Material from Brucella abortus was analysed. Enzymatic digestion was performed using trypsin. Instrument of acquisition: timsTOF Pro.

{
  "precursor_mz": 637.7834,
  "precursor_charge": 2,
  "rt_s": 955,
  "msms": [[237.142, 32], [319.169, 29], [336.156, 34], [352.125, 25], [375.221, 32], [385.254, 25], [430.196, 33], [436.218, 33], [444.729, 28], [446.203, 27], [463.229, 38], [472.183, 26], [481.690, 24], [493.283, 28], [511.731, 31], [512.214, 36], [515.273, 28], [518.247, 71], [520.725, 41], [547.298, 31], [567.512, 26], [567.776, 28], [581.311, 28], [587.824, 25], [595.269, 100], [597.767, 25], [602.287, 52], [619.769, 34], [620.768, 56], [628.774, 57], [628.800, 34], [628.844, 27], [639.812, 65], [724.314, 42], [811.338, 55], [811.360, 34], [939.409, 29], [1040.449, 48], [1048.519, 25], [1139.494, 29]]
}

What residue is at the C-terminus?
Residue: lysine (K).

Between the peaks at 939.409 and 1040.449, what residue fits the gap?
Gap 101.040: threonine (T), residue mass 101.048.

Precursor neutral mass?
1273.552 Da, i.e. (m/z − 1.00728) × 2.

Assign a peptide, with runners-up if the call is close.
AYTQSEFEN[Deamidated]GK
Conf.: high, 95%
Also possible: none in contention

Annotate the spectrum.
595.269 [y5], 628.774 [parent-H2O++], 811.338 [y7], 1040.449 [y9], 724.314 [y6], 520.725 [y9++], 512.214 [y9-NH3++], 336.156 [b3], 430.196 [y4-H2O], 511.731 [y9-H2O++], 939.409 [y8], 446.203 [b4-H2O]